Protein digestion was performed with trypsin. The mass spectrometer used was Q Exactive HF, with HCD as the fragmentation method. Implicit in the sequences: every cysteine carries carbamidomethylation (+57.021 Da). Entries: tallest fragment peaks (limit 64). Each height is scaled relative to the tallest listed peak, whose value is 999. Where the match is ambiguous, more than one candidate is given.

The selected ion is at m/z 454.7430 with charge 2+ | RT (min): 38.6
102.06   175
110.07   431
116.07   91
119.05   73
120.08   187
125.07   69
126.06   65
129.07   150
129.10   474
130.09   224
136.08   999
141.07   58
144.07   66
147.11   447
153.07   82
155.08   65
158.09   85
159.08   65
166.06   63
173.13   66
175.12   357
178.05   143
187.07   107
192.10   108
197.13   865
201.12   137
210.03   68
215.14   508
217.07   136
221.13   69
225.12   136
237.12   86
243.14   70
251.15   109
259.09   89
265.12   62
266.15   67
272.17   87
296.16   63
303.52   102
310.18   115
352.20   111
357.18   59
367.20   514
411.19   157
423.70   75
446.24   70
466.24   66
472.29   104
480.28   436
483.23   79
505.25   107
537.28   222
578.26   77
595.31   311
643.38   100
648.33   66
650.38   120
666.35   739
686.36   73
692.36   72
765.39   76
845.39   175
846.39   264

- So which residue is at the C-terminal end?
  K, that is, lysine.

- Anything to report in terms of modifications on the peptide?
  Nope.

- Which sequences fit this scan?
  EIGEIGYK - almost certain, 99%

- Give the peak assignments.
  136.08 [imm. Y], 666.35 [y6+], 367.20 [y3+], 215.14 [a2+], 129.10 [y1-H2O+], 147.11 [y1+], 480.28 [y4+], 130.09 [y1-NH3+], 102.06 [a1+], 411.19 [b4-H2O+], 225.12 [b2-H2O+], 310.18 [y2+], 187.07 [internal-GE], 243.14 [b2+], 648.33 [y6-H2O+], 159.08 [internal-GE-CO], 296.16 [y5-H2O++], 357.18 [internal-GEIG]

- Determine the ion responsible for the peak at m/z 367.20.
  m/z 367.20 is assigned as y3+, that is, the last 3 residues (GYK), charge 1+.

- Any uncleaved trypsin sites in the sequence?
  None were missed.